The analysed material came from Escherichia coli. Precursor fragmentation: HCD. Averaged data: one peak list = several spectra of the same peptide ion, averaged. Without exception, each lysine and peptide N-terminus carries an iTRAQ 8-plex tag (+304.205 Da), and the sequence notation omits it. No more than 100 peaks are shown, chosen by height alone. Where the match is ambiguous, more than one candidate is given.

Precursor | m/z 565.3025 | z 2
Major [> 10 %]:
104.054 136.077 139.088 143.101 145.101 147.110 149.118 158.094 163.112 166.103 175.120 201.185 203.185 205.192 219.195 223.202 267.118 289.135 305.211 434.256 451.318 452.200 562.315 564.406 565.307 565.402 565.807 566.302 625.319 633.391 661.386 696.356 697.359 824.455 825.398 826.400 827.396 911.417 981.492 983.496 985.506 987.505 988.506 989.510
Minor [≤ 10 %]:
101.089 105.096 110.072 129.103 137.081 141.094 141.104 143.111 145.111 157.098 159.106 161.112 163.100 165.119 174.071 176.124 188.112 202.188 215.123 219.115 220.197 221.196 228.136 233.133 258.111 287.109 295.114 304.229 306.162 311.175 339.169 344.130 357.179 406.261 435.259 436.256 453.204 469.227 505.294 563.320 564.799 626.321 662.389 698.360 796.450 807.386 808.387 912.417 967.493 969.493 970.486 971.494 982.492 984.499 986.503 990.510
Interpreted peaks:
175.120	y1 +R
306.162	y2 +M
469.227	y3 +Y
625.319	y5 +GV
696.356	y6 +A
434.256	b1 +E
505.294	b2 +A
562.315	b3 +G
661.386	b4 +V
824.455	b5 +Y
158.094	y1-NH3
289.135	y2-NH3
452.200	y3-NH3
406.261	a1
633.391	a4
796.450	a5
565.307	p++
228.136	internal AGV
104.054	imm. M
136.077	imm. Y
305.211	tag ion
137.081	imm. Y M+1
176.124	y1 M+1
435.259	b1 M+1
453.204	y3-NH3 M+1
563.320	b3 M+1
565.807	p++ M+1
566.302	p++ M+2
626.321	y5 M+1
662.389	b4 M+1
697.359	y6 M+1
698.360	y6 M+2
Putative peptide: EAGVYMR
Confidence in the match: 99%
Explained intensity: 46%; Bond coverage: 6 of 6; Protein match: Large ribosomal subunit protein uL10 (rplJ, P0A7J3); Residues: 47-53; Species: Escherichia coli